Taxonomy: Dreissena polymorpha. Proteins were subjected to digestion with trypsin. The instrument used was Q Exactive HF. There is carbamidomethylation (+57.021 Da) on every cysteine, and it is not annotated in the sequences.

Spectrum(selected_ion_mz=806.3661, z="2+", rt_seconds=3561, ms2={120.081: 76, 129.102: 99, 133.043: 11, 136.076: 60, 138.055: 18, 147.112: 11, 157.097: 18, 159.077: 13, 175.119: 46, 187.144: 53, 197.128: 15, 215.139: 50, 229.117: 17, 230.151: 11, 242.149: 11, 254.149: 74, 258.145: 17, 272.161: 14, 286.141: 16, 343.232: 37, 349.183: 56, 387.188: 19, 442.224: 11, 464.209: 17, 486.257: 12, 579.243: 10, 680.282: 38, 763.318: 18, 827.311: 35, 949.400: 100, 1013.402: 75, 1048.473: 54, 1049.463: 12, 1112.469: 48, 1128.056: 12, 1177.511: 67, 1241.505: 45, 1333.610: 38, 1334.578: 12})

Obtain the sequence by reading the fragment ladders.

Charge 2+ and m/z 806.3661 put the neutral mass of the precursor at 1610.718 Da.

y fragments, read from the C-terminus, starting with one water and one proton (19.018):
y1 175.119: +156.101 = R
y3 349.183: +174.064 = a gap consistent with S + S
y4 464.209: +115.026 = D
y5 579.243: +115.034 = D
y6 680.282: +101.039 = T
y7 827.311: +147.029 = M(+15.99)
y8 1013.402: +186.091 = W
y9 1112.469: +99.067 = V
y10 1241.505: +129.036 = E
Between the last y ion and the whole peptide (MH+): 370.22 = a stretch of undetermined residues

The b-ion series, read from the N-terminus, with a start of 1.007 (one proton):
b2 215.139: +214.132 = a gap consistent with L/I + T
b3 272.161: +57.022 = G

Given the precursor mass, the b ion at 272.161 and the y ion at 1241.505 break bonds that are 99.07 apart: V

Combined: <gap 214.132>GVEVWM(+15.99)TDD<gap 174.064>R. These steps give only the mass of each gap.

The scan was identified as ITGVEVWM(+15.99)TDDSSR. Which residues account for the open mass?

214.132 = IT (calculated 214.132)
174.064 = SS (calculated 174.064)
Calculated mass 1610.725 Da; observed 1610.718 Da.

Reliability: high, 99%
Fragment assignments: y8-CH4SO 949.40; internal GV-CO 129.10; y8 1013.40; b3-H2O 254.15; y10-CH4SO 1177.51; y3 349.18; y9-CH4SO 1048.47; a2 187.14; b2 215.14; y9 1112.47; y1 175.12; y10 1241.51; y6 680.28; y7 827.31; internal TGVE 387.19; internal GV 157.10; y7-CH4SO 763.32; y4 464.21; internal TGV 258.15; internal VE 229.12; internal GVE 286.14; b2-H2O 197.13; b3 272.16; internal TG 159.08; y5 579.24